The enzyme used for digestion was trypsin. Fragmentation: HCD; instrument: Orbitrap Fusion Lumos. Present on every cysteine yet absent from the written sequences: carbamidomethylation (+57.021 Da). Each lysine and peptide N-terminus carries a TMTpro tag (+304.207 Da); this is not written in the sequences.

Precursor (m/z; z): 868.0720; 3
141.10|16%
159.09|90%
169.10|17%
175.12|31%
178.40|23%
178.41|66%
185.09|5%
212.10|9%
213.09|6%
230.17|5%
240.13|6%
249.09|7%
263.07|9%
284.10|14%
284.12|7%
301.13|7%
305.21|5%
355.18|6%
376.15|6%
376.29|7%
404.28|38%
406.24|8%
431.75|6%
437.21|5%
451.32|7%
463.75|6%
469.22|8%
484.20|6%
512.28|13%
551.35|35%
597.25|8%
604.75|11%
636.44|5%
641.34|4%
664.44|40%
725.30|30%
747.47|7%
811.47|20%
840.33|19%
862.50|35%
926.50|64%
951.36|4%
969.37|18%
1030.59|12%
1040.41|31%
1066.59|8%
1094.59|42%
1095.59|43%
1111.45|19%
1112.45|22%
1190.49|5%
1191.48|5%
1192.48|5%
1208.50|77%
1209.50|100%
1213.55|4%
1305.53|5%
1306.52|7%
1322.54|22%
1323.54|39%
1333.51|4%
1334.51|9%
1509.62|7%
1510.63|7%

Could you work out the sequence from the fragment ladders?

Precursor (3+) at m/z 868.0720: neutral mass 2601.194 Da.

For the y series, read from the C-terminus and start from water plus a proton (19.018):
y1 175.12: +156.10 = R
y3 437.21: +262.09 = a gap, perhaps D + F, or M + M
y4 597.25: +160.04 = C(+57.02)
y5 725.30: +128.05 = Q
y6 840.33: +115.03 = D
y7 969.37: +129.04 = E
y8 1040.41: +71.04 = A
y9 1111.45: +71.04 = A
y10 1208.50: +97.05 = P
y11 1322.54: +114.04 = N
End of the y ladder to MH+: 1279.66 = an unread stretch

The b ladder begins at 1.007 (a proton) and is read from the N-terminus:
b1 404.28: +403.27 = V with the terminal +304.21
b2 551.35: +147.07 = F
b3 664.44: +113.09 = L/I
b4 811.47: +147.03 = M(+15.99)
b5 926.50: +115.03 = D
b7 1094.59: +168.09 = a gap, perhaps A + P

Given the precursor mass, the b ion at 1094.59 and the y ion at 1322.54 break bonds that are 186.08 apart: W

What the steps support is VFLM[+15.9949]D[168.09 Da]WNPAAEDQC[262.09 Da]R; they leave the rest open. L stands for leucine or isoleucine, which have the same mass.

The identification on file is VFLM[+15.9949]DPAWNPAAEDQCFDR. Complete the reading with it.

PA weighs 168.090, for the gap of 168.09.
FD weighs 262.095, for the gap of 262.09.
The whole peptide comes to 2601.195 Da, against 2601.194 measured.

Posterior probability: 0.99
Fragment matches: 141.10 -> int(PA-CO) | 159.09 -> Imm-W | 169.10 -> int(PA) | 175.12 -> y(1) | 185.09 -> int(DP-CO) | 212.10 -> int(NP) | 213.09 -> int(DP) | 240.13 -> int(PAA) | 263.07 -> int(M[+15.9949]D) | 284.12 -> int(DPA) | 301.13 -> int(WN) | 305.21 -> intact tag | 355.18 -> int(PAW) | 376.15 -> int(LM[+15.9949]D) | 376.29 -> a(1) | 404.28 -> b(1) | 437.21 -> y(3) | 469.22 -> int(PAWN) | 484.20 -> int(PAAED) | 551.35 -> b(2) | 597.25 -> y(4) | 604.75 -> y(10)^2 | 636.44 -> a(3) | 664.44 -> b(3) | 725.30 -> y(5) | 747.47 -> b(4)-CH4SO | 811.47 -> b(4) | 840.33 -> y(6) | 862.50 -> b(5)-CH4SO | 926.50 -> b(5) | 951.36 -> y(7)-H2O | 969.37 -> y(7) | 1030.59 -> b(7)-CH4SO | 1040.41 -> y(8) | 1066.59 -> a(7) | 1094.59 -> b(7) | 1095.59 -> b(7) isotope | 1111.45 -> y(9) | 1112.45 -> y(9) isotope | 1190.49 -> y(10)-H2O | 1191.48 -> y(10)-NH3 | 1192.48 -> y(10)-NH3 isotope | 1208.50 -> y(10) | 1209.50 -> y(10) isotope | 1305.53 -> y(11)-NH3 | 1306.52 -> y(11)-NH3 isotope | 1322.54 -> y(11)